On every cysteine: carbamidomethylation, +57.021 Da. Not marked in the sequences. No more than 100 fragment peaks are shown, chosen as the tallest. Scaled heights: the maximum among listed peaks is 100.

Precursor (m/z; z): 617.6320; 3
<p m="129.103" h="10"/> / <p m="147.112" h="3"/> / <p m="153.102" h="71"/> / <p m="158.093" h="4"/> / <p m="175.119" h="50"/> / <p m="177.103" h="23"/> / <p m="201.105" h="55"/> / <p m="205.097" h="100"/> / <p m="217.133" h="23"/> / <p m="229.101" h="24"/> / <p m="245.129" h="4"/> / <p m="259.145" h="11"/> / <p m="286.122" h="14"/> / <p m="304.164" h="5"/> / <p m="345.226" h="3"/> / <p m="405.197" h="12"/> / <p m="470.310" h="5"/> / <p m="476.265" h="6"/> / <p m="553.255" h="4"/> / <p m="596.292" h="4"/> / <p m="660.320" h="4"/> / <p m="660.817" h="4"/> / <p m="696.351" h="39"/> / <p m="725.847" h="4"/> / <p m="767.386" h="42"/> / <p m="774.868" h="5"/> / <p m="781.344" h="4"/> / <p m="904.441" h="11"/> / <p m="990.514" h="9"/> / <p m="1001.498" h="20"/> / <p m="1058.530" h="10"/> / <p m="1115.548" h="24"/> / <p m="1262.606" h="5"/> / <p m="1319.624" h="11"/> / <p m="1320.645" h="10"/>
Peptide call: FGVPMGFGGPHAGYMAVR
Estimated probability: 0.99
Molecular formula: C85H123N23O20S2 | Mass error: -0.8 ppm | Share of listed intensity explained: 73% | Bond coverage: 14 of 17 | Protein match: Glycine dehydrogenase (decarboxylating) (gcvP, A0AAJ5SK22) | Precursor neutral mass: 1849.874 Da
Peak annotations: 205.097 is b2; 201.105 is int. PM-28; 175.119 is y1; 767.386 is y7; 696.351 is y6; 1115.548 is y11; 229.101 is int. PM; 177.103 is a2; 1001.498 is y9; 286.122 is int. PMG; 1319.624 is y13; 904.441 is y8; 1058.530 is y10; 476.265 is y4; 304.164 is b3; 1262.606 is y12; 660.817 is y13^2+ isotope; 158.093 is y1-17; 660.320 is y13^2+; 725.847 is y14^2+; 345.226 is y3

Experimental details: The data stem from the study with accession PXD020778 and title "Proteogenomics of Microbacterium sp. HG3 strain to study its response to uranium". Organism of origin: Microbacterium sp. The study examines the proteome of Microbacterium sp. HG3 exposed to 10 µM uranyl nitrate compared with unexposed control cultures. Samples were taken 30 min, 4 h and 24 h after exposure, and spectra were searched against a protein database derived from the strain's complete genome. Proteins were separated by SDS-PAGE, gel bands were excised and digested with trypsin, and peptides were analysed by nanoLC-MS/MS with a 180-min gradient on a Q Exactive HF. Conditions of this sample: strain: HG3. Digestion protease: trypsin. Tandem mass spectra were obtained on Q Exactive HF.